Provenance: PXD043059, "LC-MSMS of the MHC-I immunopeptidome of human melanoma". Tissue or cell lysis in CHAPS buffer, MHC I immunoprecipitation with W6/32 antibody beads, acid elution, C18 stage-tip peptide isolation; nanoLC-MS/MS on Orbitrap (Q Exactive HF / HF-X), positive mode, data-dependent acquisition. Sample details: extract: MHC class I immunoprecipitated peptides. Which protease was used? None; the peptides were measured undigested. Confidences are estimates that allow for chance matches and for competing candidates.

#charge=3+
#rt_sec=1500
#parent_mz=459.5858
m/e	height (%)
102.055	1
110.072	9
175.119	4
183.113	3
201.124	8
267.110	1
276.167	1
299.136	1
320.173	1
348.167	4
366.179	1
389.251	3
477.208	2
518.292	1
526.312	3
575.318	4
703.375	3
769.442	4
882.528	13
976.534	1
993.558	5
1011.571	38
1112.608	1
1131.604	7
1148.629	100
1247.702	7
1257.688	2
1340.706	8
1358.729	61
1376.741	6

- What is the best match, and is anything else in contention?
  EVHELSRHLTR
Posterior probability: 99%

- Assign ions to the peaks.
  175.119 y1, 276.167 y2, 389.251 y3, 526.312 y4, 769.442 y6, 882.528 y7, 1011.571 y8, 1148.629 y9, 1247.702 y10, 366.179 b3, 993.558 y8-H2O, 1131.604 y9-NH3, 477.208 b4-H2O, 102.055 a1, 201.124 a2, 1376.741 prec, 267.110 internal HE, 110.072 imm H

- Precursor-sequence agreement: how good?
  We calculate m/z 459.5846, so the error is +2.6 ppm.